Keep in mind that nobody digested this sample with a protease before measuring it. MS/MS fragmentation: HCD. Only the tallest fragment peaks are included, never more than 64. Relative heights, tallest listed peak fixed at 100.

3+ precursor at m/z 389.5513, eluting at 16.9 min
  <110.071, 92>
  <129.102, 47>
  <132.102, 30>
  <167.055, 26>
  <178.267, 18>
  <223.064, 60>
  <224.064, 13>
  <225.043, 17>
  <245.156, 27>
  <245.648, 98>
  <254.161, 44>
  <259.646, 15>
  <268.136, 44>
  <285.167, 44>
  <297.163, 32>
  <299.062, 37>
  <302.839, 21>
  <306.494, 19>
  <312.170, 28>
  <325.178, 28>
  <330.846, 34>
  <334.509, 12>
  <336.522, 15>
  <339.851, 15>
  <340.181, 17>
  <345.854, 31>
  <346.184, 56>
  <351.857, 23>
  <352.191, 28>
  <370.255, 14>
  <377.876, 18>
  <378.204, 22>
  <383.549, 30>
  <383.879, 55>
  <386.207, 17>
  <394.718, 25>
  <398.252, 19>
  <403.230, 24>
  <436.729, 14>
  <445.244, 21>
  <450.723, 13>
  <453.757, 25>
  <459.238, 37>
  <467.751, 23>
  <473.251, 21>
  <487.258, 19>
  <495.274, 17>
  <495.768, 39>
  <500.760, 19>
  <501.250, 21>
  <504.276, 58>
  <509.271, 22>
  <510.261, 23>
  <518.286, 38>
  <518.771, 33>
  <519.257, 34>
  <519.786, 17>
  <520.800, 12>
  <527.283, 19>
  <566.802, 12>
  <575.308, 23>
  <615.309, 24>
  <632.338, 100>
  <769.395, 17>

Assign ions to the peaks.
132.102 is y1, 518.286 is y4, 259.646 is y4++, 632.338 is y5, 769.395 is y6, 519.786 is y8++, 285.167 is b2, 398.252 is b3, 325.178 is b5++, 403.230 is b6++, 467.751 is b7++, 615.309 is y5-NH3, 268.136 is b2-NH3, 394.718 is b6-NH3++, 459.238 is b7-NH3++, 509.271 is b8-H2O++, 370.255 is a3, 383.549 is parent-H2O+++, 383.879 is parent-NH3+++, 110.071 is imm. H

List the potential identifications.
QRIHNRETL (confident)

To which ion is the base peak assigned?
The ion observed at m/z 632.338 is y5. It represents the last 5 residues (NRETL), charge 1+.

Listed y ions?
y1, y4, y5, y6 and y8.

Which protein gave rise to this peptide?
Zinc finger protein 527 (ZNF527, Q8NB42), residues 601 to 609.

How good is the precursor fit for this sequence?
The theoretical m/z is 389.5511, which gives an error of +0.4 ppm.